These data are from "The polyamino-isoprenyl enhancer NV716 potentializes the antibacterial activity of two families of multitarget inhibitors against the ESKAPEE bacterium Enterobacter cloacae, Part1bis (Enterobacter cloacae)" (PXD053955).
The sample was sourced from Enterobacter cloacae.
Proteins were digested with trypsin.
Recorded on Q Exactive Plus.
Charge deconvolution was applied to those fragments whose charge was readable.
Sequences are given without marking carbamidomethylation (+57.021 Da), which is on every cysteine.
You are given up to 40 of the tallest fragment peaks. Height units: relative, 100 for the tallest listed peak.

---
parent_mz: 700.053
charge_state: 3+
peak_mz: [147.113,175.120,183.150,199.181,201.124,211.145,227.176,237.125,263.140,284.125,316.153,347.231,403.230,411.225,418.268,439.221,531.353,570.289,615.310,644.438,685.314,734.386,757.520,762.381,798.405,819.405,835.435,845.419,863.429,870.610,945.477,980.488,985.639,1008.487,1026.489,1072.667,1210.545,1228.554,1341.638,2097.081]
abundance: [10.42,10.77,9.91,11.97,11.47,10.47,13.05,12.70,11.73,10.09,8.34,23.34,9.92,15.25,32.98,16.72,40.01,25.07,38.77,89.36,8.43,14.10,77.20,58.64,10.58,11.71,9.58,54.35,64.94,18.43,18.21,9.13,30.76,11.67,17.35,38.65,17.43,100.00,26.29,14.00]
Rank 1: ERDTLFTYSDLIILASLK
ID confidence: high, 99%
Elemental formula: C96H156N22O30
Calculated monoisotopic mass: 2097.1358 Da
Protein: Glycosyltransferase family 4 protein (HWQ14_12980, A0A7H8UF14)
Protein positions: 252-269
Species: Enterobacter cloacae
Residues the ladder does not order: E1-L5, S16-L17
Fragment annotation:
| m/z | ion |
|---|---|
| 1228.554 | b10 |
| 644.438 | y6 |
| 757.520 | y7 |
| 863.429 | b7 |
| 762.381 | b6 |
| 845.419 | b7-18 |
| 531.353 | y5 |
| 615.310 | b5 |
| 1072.667 | y10 |
| 418.268 | y4 |
| 985.639 | y9 |
| 1341.638 | b11 |
| 347.231 | y3 |
| 870.610 | y8 |
| 1210.545 | b10-18 |
| 1026.489 | b8 |
| 734.386 | a6 |
| 227.176 | internal-LI |
| 199.181 | internal-LI-28 |
| 1008.487 | b8-18 |
| 201.124 | y4-17(2+) |
| 147.113 | y1 |
| 835.435 | a7 |
| 316.153 | internal-SDL |